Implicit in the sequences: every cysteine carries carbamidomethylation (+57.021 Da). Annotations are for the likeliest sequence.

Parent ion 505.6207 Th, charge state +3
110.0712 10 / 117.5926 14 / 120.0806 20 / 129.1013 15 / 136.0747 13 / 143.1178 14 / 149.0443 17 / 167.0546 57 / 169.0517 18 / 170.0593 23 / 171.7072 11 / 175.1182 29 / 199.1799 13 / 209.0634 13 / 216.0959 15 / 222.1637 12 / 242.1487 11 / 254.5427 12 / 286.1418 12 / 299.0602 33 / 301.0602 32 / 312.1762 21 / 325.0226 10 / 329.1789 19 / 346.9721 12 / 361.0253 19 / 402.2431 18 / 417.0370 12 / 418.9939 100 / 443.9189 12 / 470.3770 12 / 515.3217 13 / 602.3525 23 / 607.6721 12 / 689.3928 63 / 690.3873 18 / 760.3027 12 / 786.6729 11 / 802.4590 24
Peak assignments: y1 +R at 175.1182; y3 +VQ at 402.2431; y4 +I at 515.3217; y5 +S at 602.3525; y6 +S at 689.3928; y7 +L at 802.4590; b3 +GDL at 286.1418
Possible identities:
1. GDLVSGAILSSIVQR (90%)
Molecular formula: C65H115N19O22
Precursor error: -4.0 ppm
Bonds covered: 7 of 14
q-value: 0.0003
From protein: Putative ATPase, AAA family (NITMOv2_0800, A0A0K2G8G9)
Position in protein: 490-504

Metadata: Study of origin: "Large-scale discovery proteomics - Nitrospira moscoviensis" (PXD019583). The specimen is from Nitrospira moscoviensis. Experimental condition: run type: fraction series; strain: M-1; genome: NZ_CP011801.1; material: cells; medium: NOB mineral salts medium with nitrite; setting: membrane bioreactor, steady state; extract: soluble protein fraction, high pH reversed-phase fractionated; fraction: high pH fraction 7. The peptides result from digestion with trypsin. Instrument: Q Exactive.